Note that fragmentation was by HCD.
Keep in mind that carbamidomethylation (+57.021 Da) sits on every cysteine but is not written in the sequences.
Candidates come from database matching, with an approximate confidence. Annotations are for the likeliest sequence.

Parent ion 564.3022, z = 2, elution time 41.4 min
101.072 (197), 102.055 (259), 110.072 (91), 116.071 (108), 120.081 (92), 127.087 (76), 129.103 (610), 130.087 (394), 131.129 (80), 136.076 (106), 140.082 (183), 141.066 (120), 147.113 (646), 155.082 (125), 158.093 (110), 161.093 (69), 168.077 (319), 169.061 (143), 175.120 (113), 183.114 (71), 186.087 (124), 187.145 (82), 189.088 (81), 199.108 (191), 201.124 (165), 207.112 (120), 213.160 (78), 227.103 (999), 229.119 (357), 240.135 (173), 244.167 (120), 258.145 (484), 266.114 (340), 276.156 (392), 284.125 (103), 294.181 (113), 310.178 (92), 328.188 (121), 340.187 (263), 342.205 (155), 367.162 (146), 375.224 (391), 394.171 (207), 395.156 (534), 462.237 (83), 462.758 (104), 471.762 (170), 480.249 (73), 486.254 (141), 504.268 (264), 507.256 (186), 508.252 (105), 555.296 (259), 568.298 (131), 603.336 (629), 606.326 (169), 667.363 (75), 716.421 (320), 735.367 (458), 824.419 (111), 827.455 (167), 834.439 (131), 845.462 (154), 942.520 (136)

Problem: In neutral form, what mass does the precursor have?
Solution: 1126.590 Da [(m/z − 1.00728) × 2].

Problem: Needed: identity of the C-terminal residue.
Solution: Lysine, K.

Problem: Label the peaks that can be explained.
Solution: a1+ (101.072), Imm-E (102.055), int(GP-CO) (127.087), y1-H2O+ (129.103), y1-NH3+ (130.087), y1+ (147.113), int(GP) (155.082), a2+ (158.093), b2-H2O+ (168.077), b2-NH3+ (169.061), b2+ (186.087), int(PE-CO) (199.108), int(VE-CO) (201.124), int(IV) (213.160), int(PE) (227.103), int(VE) (229.119), y2-H2O+ (258.145), b3-NH3+ (266.114), y2+ (276.156), int(GPE) (284.125), int(VEV-H2O) (310.178), int(VEV) (328.188), int(PEI) (340.187), int(EIV) (342.205), y3+ (375.224), b4-H2O+ (394.171), b4-NH3+ (395.156), y8-H2O++ (462.758), y8++ (471.762), y4-H2O+ (486.254), y4+ (504.268), b5-H2O+ (507.256), prec-H2O++ (555.296), int(PEIVE) (568.298), y5+ (603.336), b6-H2O+ (606.326), int(PEIVEV) (667.363), y6+ (716.421), b7-H2O+ (735.367), y7-H2O+ (827.455), b8-H2O+ (834.439), y7+ (845.462), y8+ (942.520)

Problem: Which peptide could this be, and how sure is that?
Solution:
  QGPEIVEVEK 0.99